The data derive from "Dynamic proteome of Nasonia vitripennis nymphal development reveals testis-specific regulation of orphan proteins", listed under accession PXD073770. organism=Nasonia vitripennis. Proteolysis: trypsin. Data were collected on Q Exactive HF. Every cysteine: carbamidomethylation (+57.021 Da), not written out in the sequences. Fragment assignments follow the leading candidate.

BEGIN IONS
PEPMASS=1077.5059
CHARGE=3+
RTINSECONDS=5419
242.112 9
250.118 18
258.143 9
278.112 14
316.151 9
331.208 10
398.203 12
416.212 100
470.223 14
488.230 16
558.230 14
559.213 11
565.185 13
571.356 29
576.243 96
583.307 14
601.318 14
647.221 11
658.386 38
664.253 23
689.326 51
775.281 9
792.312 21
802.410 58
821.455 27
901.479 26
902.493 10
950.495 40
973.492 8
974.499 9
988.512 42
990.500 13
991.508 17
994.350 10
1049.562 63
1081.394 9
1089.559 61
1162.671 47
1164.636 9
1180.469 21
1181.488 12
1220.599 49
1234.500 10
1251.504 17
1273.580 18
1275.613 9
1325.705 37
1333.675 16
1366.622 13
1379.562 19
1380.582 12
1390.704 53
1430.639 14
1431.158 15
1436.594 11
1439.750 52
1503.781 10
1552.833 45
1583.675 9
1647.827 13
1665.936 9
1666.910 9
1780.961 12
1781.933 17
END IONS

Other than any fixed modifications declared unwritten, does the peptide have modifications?
No, none to report.

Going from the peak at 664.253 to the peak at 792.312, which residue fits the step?
That is a gap of 128.059, so it matches glutamine (Q) (residue mass 128.059).

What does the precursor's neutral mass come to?
Computed: 3229.496 Da. Method: (m/z − 1.00728) × 3.

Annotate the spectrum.
416.212 → y4
576.243 → y5
689.326 → y6
802.410 → y7
901.479 → y8
988.512 → y9
1089.559 → y10
1220.599 → y11
1333.675 → y12
1390.704 → y13
1503.781 → y14
1647.827 → y16
990.500 → y19^2
278.112 → b2
565.185 → b5
664.253 → b6
792.312 → b7
1081.394 → b10
1180.469 → b11
1251.504 → b12
1379.562 → b13
1436.594 → b14
1583.675 → b15
398.203 → y4-18
558.230 → y5-18
559.213 → y5-17
1275.613 → y25-17^2
647.221 → b6-17
775.281 → b7-17
1234.500 → b12-17
250.118 → a2
258.143 → int(SVA)

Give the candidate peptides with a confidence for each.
{"NYDGDVQSDSVAQGFGSLGLMTSVLLCPDGK": "confident"}
Probably mixed in: TASIDILNYIVEYSPSVIR/2 at m/z 1077.08, with b5 488.230, y5 571.356, b6 601.318, y6 658.386, y8 950.495, b9 991.508, y9 1049.562, y11 1325.705, y12 1439.750, y13 1552.833